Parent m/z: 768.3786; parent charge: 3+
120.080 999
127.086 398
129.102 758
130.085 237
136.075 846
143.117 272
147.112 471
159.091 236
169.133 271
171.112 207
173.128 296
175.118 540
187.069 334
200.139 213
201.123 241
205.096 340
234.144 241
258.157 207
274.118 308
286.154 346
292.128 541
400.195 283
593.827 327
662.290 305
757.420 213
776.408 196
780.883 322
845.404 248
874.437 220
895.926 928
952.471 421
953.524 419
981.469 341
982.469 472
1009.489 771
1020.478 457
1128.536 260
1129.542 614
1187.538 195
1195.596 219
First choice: VWNITEGSDDERIDAAIAATR, probability 0.90
Monoisotopic mass: 2302.1190 Da
Matched intensity: 30%
Bond coverage: 7 of 20
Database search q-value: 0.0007
Neutral mass: 2302.114 Da
Residues whose order the peaks leave open: V1-W2, G7-D10, E11-T20
Identified fragments:
159.091  immonium W
175.118  y1
258.157  a2
286.154  b2
400.195  b3
593.827  y11^2
780.883  y15^2
845.404  y16^2
895.926  y17^2
952.471  y18^2
1009.489  y19^2

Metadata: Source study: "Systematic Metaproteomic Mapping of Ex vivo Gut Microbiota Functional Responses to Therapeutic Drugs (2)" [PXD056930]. Digestion of the proteins employed trypsin. MS instrument: Orbitrap Exploris 480 | fragmentation: HCD.